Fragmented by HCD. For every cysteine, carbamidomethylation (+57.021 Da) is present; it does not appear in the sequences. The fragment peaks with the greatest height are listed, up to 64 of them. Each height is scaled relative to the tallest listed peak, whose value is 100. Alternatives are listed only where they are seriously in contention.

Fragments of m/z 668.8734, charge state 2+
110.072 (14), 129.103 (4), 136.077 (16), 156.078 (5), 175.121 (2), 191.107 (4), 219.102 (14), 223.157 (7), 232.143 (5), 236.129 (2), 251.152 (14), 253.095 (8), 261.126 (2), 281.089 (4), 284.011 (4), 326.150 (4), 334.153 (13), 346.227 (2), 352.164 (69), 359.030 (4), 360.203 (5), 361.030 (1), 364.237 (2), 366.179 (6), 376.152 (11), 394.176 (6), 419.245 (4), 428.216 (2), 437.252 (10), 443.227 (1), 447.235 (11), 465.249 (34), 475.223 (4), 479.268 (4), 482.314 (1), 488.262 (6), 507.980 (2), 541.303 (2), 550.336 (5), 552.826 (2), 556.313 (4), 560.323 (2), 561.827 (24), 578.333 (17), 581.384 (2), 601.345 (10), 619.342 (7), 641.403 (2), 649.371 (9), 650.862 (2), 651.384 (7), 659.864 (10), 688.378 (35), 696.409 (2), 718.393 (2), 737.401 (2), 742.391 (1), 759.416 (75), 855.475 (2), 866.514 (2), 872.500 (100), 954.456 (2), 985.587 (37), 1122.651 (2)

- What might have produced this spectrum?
  VDHLLASLQQGR
Conf.: 0.99
Alternative assignments: none in contention

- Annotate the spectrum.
  m/z 175.121: y(1)
m/z 232.143: y(2)
m/z 360.203: y(3)
m/z 488.262: y(4)
m/z 601.345: y(5)
m/z 688.378: y(6)
m/z 759.416: y(7)
m/z 872.500: y(8)
m/z 985.587: y(9)
m/z 1122.651: y(10)
m/z 561.827: y(10)(2+)
m/z 619.342: y(11)(2+)
m/z 352.164: b(3)
m/z 465.249: b(4)
m/z 578.333: b(5)
m/z 649.371: b(6)
m/z 742.391: y(7)-17
m/z 855.475: y(8)-17
m/z 552.826: y(10)-18(2+)
m/z 334.153: b(3)-18
m/z 447.235: b(4)-18
m/z 560.323: b(5)-18
m/z 718.393: b(7)-18
m/z 437.252: a(4)
m/z 550.336: a(5)
m/z 659.864: prec-18(2+)
m/z 223.157: int(HL-28)
m/z 251.152: int(HL)
m/z 253.095: int(DH)
m/z 364.237: int(HLL)
m/z 366.179: int(DHL)
m/z 479.268: int(DHLL)
m/z 110.072: Imm-H

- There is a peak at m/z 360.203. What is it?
  The peak at m/z 360.203 is assigned to y(3), which represents the last 3 residues (QGR), charge 1+.

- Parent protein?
  NBAS subunit of NRZ tethering complex (NBAS, A2RRP1), residues 2313 to 2324.